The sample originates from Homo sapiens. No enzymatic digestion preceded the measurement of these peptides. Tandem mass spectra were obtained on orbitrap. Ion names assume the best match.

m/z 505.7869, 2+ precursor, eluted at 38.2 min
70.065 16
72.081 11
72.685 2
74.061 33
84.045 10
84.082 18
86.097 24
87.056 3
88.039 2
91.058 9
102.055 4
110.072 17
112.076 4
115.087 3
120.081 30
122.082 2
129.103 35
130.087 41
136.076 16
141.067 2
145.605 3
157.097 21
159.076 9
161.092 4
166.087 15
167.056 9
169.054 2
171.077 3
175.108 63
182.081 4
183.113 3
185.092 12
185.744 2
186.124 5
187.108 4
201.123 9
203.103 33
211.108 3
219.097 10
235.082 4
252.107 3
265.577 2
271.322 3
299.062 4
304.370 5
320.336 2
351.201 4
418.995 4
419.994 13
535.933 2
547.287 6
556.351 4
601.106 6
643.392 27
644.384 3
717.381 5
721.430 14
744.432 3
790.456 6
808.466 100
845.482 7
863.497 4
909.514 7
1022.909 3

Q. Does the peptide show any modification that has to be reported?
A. None.

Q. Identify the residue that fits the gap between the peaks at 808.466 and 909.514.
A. The observed gap, 101.048, agrees with the residue mass of threonine (T), 101.048.

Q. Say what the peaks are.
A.
m/z 166.09: y1
m/z 351.20: y3
m/z 721.43: y6
m/z 808.47: y7
m/z 909.51: y8
m/z 203.10: b2
m/z 547.29: b5
m/z 717.38: b7
m/z 845.48: b8
m/z 790.46: y7-18
m/z 185.09: b2-18
m/z 74.06: a1
m/z 175.11: a2
m/z 186.12: GK internal
m/z 84.08: immonium K-17
m/z 86.10: immonium L/I
m/z 120.08: immonium F

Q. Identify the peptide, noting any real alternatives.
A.
  TTSTRIGKF (0.99)

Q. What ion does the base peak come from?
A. That's y7 at m/z 808.466, in other words the last 7 residues (STRIGKF), charge 1+.

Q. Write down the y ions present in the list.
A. y1, y3, y6, y7 and y8.